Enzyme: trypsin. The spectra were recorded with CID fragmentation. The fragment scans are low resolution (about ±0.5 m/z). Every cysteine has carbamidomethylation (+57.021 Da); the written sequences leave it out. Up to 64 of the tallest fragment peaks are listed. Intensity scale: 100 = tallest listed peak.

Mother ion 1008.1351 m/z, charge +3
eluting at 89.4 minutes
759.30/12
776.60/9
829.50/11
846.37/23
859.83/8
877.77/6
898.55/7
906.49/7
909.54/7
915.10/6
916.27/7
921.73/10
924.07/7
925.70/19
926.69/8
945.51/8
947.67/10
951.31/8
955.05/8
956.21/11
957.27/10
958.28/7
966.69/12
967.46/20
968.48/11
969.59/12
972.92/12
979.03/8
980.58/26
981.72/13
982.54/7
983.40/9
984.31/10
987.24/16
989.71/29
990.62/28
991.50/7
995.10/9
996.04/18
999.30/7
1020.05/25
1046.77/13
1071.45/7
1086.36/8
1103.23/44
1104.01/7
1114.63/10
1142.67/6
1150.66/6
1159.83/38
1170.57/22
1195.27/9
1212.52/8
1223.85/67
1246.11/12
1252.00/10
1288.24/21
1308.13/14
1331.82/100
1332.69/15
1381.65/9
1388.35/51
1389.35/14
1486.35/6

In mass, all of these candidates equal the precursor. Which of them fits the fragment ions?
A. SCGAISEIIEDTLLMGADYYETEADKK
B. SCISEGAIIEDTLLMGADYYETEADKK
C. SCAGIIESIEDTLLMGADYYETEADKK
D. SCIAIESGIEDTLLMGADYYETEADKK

(B)

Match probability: 99%
Peak identities: y_24^2 at 1331.82 | y_22^2 at 1223.85 | y_25^2 at 1388.35 | y_19^2 at 1103.23 | y_20^2 at 1159.83 | y_23^2 at 1288.24 | y_18^2 at 1046.77 | y_21^2 at 1195.27 | y_8 at 983.40